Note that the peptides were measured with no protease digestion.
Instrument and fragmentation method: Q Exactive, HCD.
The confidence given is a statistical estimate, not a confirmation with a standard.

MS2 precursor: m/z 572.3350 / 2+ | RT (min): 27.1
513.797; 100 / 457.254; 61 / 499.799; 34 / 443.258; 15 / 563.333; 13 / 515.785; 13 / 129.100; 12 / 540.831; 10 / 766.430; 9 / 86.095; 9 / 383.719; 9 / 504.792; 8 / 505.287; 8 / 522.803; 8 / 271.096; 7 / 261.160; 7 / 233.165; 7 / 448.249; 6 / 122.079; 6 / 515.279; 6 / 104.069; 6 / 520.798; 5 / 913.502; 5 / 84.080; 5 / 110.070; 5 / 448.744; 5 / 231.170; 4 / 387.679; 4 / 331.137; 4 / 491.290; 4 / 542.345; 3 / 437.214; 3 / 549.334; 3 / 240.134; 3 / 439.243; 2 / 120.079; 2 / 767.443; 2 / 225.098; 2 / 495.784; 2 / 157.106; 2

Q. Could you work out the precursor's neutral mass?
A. 1142.655 Da, found by subtracting 1.00728 from the m/z and multiplying the difference by 2.

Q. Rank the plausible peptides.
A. REKKSHFIV
Chance of being right: 99%

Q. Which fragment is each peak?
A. y2 (231.170), b4 (542.345), b6 (766.430), b6(2+) (383.719), b7 (913.502), b7(2+) (457.254), b8(2+) (513.797), b7-H2O(2+) (448.249), b7-NH3(2+) (448.744), b8-H2O(2+) (504.792), b8-NH3(2+) (505.287), precursor-H2O(2+) (563.333), int(SH) (225.098), int(FI-CO) (233.165), int(FI) (261.160), immonium K-NH3 (84.080), immonium L/I (86.095), immonium H (110.070), immonium F (120.079)